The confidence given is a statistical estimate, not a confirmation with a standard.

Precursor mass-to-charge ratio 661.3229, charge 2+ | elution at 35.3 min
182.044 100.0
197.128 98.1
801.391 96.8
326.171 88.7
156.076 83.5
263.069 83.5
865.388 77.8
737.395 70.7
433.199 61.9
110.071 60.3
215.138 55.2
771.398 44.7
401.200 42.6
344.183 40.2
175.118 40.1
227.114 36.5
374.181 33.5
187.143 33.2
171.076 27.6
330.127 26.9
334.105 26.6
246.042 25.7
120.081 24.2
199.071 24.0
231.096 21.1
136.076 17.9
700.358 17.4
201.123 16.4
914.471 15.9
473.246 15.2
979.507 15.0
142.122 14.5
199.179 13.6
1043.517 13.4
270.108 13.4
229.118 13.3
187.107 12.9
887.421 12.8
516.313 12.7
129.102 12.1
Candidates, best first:
1. LTELPM[Oxidation]LM[Oxidation]GER (probable)
Chemical formula: C55H96N14O19S2 | Calculated mass: 1320.6418 Da | Matched intensity: 45% | Precursor neutral mass: 1320.631 Da
Interpreted peaks: 197.13: b2-H2O, 801.39: y7-CH4SO, 326.17: b3-H2O, 865.39: y7, 433.20: y7^2+, 215.14: b2, 401.20: y7-CH4SO^2+, 344.18: b3, 175.12: y1, 187.14: a2, 334.11: internal M[Oxidation]GE, 914.47: y8-CH4SO, 1043.52: y9-CH4SO

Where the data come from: Digestion: trypsin. The measurements used Q Exactive as the mass spectrometer and HCD for fragmentation.